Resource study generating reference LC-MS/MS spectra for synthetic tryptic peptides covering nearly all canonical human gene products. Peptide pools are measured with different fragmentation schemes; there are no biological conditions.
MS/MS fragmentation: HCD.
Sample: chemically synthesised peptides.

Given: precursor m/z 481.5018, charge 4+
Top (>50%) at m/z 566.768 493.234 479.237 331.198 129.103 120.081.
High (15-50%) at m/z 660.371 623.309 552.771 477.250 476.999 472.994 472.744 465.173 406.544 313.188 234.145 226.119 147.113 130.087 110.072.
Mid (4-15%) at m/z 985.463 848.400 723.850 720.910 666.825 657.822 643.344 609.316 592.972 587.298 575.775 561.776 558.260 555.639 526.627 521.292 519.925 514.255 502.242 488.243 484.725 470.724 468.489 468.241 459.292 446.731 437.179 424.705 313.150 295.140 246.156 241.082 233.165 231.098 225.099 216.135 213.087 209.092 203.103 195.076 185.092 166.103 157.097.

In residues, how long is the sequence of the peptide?
The peptide has 16 residues.

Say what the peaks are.
ion	m/z
y1 +K	147.11
y2 +S	234.15
y3 +P	331.20
y3++	166.10
y4 +K	459.29
y6 +SN	660.37
y12++	720.91
y13+++ +H	526.63
y14+++ +S	555.64
b8++	502.24
b9++ +F	575.78
b15+++	592.97
y1-H2O	129.10
y1-NH3	130.09
y2-H2O	216.14
y3-H2O	313.19
y3-H2O++	157.10
y6-NH3	643.34
b2-H2O	241.08
b4-H2O	465.17
b7-H2O	848.40
b7-H2O++	424.71
b8-H2O	985.46
b8-H2O++	493.23
b9-H2O++	566.77
b10-H2O++	623.31
b11-H2O++	666.83
b12-H2O++	723.85
a2	231.10
parent-H2O++++	477.00
parent-NH3++++	477.25
PS internal	185.09
SH internal	225.10
HLNR internal	521.29
imm. H	110.07
imm. F	120.08

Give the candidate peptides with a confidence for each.
EESHLNRHFISNKPSK, probability 0.99

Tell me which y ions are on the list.
y1, y2, y3, y4, y6, y12, y13 and y14.

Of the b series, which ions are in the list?
b8, b9 and b15.

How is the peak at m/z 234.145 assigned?
Identity of m/z 234.145: y2 - the last 2 residues (SK), charge 1+.

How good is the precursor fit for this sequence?
The calculated value is m/z 481.5012, and the resulting error is +1.2 ppm.